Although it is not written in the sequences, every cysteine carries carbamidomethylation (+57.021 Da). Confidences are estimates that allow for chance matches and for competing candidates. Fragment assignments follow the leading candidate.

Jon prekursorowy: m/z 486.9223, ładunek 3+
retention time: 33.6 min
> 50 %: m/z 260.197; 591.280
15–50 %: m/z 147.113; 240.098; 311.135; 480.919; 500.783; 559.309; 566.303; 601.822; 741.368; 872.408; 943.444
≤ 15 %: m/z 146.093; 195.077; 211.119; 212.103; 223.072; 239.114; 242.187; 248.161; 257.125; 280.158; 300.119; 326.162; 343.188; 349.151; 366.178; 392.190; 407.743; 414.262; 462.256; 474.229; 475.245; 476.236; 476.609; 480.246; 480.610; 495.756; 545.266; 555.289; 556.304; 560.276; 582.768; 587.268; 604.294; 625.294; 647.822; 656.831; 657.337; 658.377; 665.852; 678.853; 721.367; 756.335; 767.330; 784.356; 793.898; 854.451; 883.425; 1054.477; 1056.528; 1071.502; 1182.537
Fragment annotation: y1 147.113; b2-18 239.114; b2-17 240.098; y2-18 242.187; b2 257.125; y2 260.197; y5^2+ 280.158; int PSD 300.119; b3-17 311.135; int WR 343.188; b6-18^2+ 392.190; y7^2+ 407.743; y4 462.256; int MWR 474.229; precursor-18^3+ 480.919; y8^2+ 500.783; int AMWR 545.266; y5 559.309; y9^2+ 566.303; b10-18^2+ 591.280; y10^2+ 601.822; b11-18^2+ 647.822; b11^2+ 656.831; y11-17^2+ 657.337; y6 658.377; y11^2+ 665.852; b6-17 784.356; b7-17 883.425; b10-17 1182.537
Candidate peptides: {"QQAMWRVPSDLK": "firm, 99%"}
Molecular formula: C64H103N19O18S
Explained intensity: 68%
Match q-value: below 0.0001

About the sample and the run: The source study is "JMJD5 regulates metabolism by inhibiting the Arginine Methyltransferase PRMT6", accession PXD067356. Species listed for the study: Homo sapiens and Mus musculus. Sample details: genotype: JMJD5 wild type. The proteins were cleaved with trypsin. Instrument and fragmentation method: Orbitrap Fusion Lumos, HCD.